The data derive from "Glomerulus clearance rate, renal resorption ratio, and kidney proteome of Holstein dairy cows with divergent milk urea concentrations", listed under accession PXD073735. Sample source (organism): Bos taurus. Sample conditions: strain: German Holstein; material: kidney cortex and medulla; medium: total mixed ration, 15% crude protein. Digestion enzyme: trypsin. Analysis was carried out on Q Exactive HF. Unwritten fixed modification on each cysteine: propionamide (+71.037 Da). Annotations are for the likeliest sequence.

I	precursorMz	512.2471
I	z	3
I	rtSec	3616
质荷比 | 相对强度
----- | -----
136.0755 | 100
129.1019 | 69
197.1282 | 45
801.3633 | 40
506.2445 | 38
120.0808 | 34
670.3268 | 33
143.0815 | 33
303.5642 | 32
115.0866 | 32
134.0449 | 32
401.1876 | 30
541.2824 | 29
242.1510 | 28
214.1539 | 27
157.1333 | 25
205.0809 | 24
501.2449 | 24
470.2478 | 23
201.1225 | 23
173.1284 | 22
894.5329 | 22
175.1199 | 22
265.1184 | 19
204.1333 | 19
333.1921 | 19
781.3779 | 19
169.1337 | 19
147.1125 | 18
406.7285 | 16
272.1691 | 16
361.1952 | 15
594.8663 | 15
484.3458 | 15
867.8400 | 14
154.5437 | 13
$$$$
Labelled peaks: 175.12: y1, 333.19: y3, 470.25: y4, 541.28: y5, 670.33: y6, 801.36: y7, 401.19: y7++, 501.24: y9++, 242.15: b2, 214.15: a2, 506.24: precursor-H2O+++, 173.13: internal-SL-CO, 201.12: internal-SL, 136.08: imm(Y)
Leading candidate: QLYESLMEAHASR 99%
Molecular formula: C65H103N19O22S | Theoretical neutral mass: 1533.7246 Da | Precursor error: -3.3 ppm | Share of listed intensity explained: 46% | Backbone bonds with an ion: 8 of 12 | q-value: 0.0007 | Order not fixed by the main ion series: Q1-L2, Y3-E4, S5-L6, A11-S12